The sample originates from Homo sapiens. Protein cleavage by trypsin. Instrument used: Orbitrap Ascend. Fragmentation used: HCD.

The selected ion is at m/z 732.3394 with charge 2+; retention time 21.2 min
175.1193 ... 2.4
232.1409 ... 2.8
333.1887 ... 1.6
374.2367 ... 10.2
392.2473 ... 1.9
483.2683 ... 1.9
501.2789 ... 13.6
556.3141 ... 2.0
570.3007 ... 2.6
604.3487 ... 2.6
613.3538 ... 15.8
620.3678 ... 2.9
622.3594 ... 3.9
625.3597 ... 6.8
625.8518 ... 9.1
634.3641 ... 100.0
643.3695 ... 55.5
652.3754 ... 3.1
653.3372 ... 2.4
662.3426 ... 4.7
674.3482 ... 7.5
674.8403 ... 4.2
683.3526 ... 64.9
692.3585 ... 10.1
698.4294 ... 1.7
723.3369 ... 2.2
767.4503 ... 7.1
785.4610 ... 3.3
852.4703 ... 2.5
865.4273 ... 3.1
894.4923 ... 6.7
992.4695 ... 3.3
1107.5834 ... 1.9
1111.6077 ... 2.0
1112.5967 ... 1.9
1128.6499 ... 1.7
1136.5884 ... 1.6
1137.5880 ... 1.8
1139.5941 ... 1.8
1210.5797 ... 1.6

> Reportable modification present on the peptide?
Yes, the following: a TMTpro tag on the N-terminus, phosphorylation on S1 and phosphorylation on S5.

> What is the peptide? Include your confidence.
  [TMTpro]-S[Phospho]PARS[Phospho]PATGR | 99%

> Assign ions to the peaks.
p-98^2 683.3526
y5 501.2789
y9-98 894.4923
y9 992.4695
b5-98 865.4273
y2 232.1409
y6-98 570.3007
y1 175.1193
p-18^2 723.3369
y5-18 483.2683
b4-98 698.4294
y3 333.1887

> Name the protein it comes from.
Hepatic and glial cell adhesion molecule (HEPACAM, Q14CZ8), residues 364 to 373.

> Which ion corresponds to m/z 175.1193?
The ion observed at m/z 175.1193 is y1. It represents the last residue (R), charge 1+.